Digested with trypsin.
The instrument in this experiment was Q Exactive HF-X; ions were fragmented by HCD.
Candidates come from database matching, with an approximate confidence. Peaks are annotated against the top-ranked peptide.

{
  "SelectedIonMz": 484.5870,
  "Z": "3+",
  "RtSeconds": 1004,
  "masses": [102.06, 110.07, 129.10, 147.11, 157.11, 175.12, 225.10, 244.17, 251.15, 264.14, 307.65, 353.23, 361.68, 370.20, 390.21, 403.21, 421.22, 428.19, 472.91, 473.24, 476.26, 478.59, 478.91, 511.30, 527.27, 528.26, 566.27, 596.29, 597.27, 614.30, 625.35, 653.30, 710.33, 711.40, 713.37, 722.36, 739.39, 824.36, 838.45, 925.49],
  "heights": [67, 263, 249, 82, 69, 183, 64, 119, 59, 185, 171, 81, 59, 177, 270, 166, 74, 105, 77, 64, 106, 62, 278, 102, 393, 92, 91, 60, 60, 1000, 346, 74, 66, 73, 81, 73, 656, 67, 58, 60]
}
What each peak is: y5 at 614.30, b7 at 739.39, y4 at 527.27, b6 at 625.35, prec-NH3+++ at 478.91, y3 at 390.21, imm(H) at 110.07, y4++ at 264.14, y1 at 175.12, b7++ at 370.20, y5++ at 307.65, b5 at 511.30, y6 at 713.37, b3 at 353.23, b7-NH3 at 722.36, y1-H2O at 157.11, internal SH at 225.10, prec-H2O+++ at 478.59, y5-H2O at 596.29, b9 at 925.49, b7-NH3++ at 361.68, b8 at 838.45
Top candidate: RPVTGNNVSHSQR
Conf.: 0.99
Lower-ranked matches: none close
PTMs: none; Molecular formula: C58H98N24O20; Calculated monoisotopic mass: 1450.7389 Da; Error: +0.2 ppm; Matched intensity: 74%; Order not shown by the fragments: R1-V3, T4-G5, S11-Q12